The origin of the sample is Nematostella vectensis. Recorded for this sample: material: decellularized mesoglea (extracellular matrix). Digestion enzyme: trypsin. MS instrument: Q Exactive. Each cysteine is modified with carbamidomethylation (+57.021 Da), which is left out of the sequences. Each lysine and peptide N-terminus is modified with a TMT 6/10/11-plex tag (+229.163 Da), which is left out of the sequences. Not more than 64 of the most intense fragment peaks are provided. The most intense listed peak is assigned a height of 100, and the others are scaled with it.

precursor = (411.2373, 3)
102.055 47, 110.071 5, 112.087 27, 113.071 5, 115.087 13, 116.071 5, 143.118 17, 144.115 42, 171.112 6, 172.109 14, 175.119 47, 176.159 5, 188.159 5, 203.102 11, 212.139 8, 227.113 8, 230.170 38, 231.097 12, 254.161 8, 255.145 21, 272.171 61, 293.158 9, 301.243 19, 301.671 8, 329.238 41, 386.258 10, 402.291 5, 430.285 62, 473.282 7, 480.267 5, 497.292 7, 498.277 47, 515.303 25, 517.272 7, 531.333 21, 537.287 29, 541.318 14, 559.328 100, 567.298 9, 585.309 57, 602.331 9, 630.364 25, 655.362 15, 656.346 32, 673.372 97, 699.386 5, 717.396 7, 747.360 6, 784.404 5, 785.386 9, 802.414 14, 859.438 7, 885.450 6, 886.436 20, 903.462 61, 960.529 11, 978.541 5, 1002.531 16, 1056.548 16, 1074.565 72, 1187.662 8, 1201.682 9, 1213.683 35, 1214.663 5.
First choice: VTEASSRPR (99%)
Formula: C48[13C]4H91N16[15N]O17
Monoisotopic mass: 1230.6883 Da
Protein match: Endophilin-A (NEMVEDRAFT_v1g194841, A7SYP4)
Position in protein: 244-252
Species: Nematostella vectensis
Matched peaks: 102.06 Imm-E | 112.09 Imm-R-NH3 | 175.12 y1 | 203.10 internal TE-CO | 230.17 tag ion | 231.10 internal TE | 254.16 y2-H2O | 255.15 y2-NH3 | 272.17 y2 | 293.16 y5-NH3 2+ | 301.24 a1 | 301.67 y5 2+ | 329.24 b1 | 402.29 a2 | 430.29 b2 | 497.29 y4-H2O | 498.28 y4-NH3 | 515.30 y4 | 531.33 a3 | 541.32 b3-H2O | 559.33 b3 | 585.31 y5-NH3 | 602.33 y5 | 630.36 b4 | 655.36 y6-H2O | 656.35 y6-NH3 | 673.37 y6 | 699.39 b5-H2O | 717.40 b5 | 784.40 y7-H2O | 785.39 y7-NH3 | 802.41 y7 | 885.45 y8-H2O | 886.44 y8-NH3 | 903.46 y8 | 960.53 b7